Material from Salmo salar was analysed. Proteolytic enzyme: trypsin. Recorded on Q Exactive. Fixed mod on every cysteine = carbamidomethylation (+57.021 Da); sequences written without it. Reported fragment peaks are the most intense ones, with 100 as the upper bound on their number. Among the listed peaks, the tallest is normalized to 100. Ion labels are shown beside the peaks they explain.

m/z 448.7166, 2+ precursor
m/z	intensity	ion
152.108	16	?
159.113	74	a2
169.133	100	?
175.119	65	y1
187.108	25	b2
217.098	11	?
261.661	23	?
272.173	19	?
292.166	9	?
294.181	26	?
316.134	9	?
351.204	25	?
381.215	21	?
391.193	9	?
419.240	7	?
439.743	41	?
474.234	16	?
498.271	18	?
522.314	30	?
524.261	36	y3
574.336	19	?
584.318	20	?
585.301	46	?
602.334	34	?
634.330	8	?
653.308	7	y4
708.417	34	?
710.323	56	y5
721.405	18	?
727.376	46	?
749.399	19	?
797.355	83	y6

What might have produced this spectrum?
VSGEWYR
Certainty: 99%